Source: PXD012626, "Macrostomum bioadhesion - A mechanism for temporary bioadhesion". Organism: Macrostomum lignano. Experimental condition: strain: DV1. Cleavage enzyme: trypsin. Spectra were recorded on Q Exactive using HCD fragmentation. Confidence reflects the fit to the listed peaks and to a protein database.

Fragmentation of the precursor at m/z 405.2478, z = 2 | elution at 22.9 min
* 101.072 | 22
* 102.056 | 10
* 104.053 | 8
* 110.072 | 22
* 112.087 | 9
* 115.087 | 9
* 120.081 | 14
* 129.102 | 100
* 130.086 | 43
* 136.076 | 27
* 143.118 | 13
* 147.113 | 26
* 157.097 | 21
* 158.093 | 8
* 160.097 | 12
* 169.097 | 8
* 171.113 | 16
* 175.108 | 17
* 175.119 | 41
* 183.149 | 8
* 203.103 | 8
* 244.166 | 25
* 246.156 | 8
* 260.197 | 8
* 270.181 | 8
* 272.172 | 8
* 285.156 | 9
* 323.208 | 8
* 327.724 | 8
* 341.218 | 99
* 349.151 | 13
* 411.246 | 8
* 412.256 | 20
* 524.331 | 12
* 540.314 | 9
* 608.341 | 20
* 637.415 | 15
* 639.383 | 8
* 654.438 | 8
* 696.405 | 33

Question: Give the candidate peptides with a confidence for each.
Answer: LGVQAPPK [confident]

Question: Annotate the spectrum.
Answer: 101.072 -> Imm-Q, 129.102 -> y1-H2O, 130.086 -> y1-NH3, 143.118 -> a2, 147.113 -> y1, 171.113 -> b2, 244.166 -> y2, 270.181 -> b3, 285.156 -> int. GVQ, 323.208 -> y3-H2O, 341.218 -> y3, 412.256 -> y4, 540.314 -> y5, 639.383 -> y6, 696.405 -> y7